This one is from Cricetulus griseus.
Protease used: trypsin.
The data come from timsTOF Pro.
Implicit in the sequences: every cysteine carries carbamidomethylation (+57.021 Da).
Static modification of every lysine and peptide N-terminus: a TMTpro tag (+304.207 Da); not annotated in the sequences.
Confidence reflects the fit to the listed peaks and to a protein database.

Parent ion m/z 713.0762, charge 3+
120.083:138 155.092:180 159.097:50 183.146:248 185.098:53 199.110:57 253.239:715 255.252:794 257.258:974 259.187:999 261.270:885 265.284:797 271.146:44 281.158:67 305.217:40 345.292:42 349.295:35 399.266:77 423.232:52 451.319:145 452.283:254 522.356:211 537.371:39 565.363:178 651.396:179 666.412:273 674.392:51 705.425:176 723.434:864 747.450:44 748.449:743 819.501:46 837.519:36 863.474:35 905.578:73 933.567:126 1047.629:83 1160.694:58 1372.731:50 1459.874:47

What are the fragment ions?
120.08 F immonium | 423.23 y5-H2O++ | 451.32 y1 | 452.28 b1 | 522.36 y2 | 537.37 a2 | 565.36 b2 | 651.40 y3 | 666.41 b3 | 705.43 b4-H2O | 723.43 b4 | 748.45 y4 | 863.47 y5 | 905.58 a6 | 933.57 b6 | 1160.69 b8 | 1372.73 b10-NH3

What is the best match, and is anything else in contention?
#1 FLTGPLNLNDPEAK | secure, 99%

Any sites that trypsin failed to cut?
It has none.